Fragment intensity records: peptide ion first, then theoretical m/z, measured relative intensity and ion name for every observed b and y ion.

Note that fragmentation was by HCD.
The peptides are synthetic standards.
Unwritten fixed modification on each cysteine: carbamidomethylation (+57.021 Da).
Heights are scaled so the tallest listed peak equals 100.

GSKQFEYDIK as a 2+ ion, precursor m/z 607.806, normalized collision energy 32
<pre>
1. 145.061 4 b_2+
2. 147.113 56 y_1+
3. 260.197 100 y_2+
4. 273.156 13 b_3+
5. 375.224 12 y_3+
6. 401.214 26 b_4+
7. 478.211 2 b_8++
8. 535.779 18 y_8++
9. 538.287 21 y_4+
10. 548.283 10 b_5+
11. 579.295 9 y_9++
12. 667.330 17 y_5+
13. 677.325 8 b_6+
14. 814.398 52 y_6+
15. 840.389 4 b_7+
16. 942.457 35 y_7+
17. 955.416 28 b_8+
18. 1068.500 4 b_9+
19. 1070.552 4 y_8+
</pre>

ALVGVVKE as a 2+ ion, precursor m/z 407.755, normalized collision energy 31
<pre>
1. 148.060 7 y_1+
2. 185.128 82 b_2+
3. 276.155 100 y_2+
4. 284.197 3 b_3+
5. 315.695 2 y_6++
6. 341.218 9 b_4+
7. 375.224 39 y_3+
8. 474.292 7 y_4+
9. 531.314 83 y_5+
10. 630.382 57 y_6+
11. 743.466 4 y_7+
</pre>

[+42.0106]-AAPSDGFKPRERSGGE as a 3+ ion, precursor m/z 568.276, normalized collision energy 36
<pre>
1. 185.092 9 b_2+
2. 444.220 3 y_8++
3. 505.237 2 y_5+
4. 508.268 3 y_9++
5. 581.802 3 y_10++
6. 610.313 75 y_11++
7. 634.279 1 y_6+
8. 667.826 32 y_12++
9. 711.342 100 y_13++
10. 759.868 75 y_14++
11. 795.387 7 y_15++
12. 887.433 1 y_8+
</pre>